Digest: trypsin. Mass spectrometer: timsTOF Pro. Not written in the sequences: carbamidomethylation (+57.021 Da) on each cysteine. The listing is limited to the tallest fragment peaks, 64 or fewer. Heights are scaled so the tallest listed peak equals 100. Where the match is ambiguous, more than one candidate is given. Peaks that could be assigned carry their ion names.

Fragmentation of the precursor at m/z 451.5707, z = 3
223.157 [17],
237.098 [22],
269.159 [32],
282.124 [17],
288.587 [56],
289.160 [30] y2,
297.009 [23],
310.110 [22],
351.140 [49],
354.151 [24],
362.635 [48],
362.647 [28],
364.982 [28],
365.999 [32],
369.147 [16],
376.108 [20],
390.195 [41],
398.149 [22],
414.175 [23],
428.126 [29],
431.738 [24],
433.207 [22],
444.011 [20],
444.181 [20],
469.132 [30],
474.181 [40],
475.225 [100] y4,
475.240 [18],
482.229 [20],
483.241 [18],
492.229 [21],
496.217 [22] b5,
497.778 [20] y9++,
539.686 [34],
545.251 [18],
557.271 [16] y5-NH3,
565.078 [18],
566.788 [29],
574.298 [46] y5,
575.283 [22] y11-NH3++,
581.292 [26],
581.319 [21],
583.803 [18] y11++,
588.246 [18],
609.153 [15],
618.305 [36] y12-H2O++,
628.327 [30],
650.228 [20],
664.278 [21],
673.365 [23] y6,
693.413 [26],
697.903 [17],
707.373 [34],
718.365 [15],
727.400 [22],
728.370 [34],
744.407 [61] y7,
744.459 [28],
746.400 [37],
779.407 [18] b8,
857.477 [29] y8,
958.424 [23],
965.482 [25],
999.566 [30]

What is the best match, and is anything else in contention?
1) VSGDHIAVVGENR: 99%